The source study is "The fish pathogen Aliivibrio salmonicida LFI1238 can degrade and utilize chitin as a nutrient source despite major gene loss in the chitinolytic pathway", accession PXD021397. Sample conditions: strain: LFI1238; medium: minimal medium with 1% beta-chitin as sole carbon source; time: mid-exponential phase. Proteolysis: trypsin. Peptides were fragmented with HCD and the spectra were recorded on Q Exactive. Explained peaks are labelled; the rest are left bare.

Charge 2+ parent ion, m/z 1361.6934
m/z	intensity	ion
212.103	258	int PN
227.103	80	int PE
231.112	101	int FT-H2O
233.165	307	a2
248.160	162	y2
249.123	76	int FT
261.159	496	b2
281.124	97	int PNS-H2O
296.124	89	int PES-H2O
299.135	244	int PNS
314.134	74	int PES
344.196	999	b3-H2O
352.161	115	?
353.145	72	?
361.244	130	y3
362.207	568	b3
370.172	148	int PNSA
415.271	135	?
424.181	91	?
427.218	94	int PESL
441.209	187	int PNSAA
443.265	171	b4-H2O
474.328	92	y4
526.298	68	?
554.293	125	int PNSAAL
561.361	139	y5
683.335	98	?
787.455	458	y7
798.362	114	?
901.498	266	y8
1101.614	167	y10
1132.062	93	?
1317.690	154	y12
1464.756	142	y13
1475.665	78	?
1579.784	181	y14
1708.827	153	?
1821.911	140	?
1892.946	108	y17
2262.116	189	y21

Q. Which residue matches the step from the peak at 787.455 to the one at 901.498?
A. The interval measures 114.043 and matches asparagine (N), residue mass 114.043.

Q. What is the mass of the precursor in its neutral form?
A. In daltons, 2721.372, from (m/z − 1.00728) × 2.

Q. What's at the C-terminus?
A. Residue: lysine (K).

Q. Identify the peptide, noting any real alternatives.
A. LFTVPNSAALEDFSESINPESLITK 99%

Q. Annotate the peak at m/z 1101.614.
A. m/z: 1101.614 | Ion: y10 | Description: the last 10 residues (SINPESLITK), charge 1+

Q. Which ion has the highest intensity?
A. m/z 344.196: b3-H2O, the first 3 residues (LFT), charge 1+ after loss of water.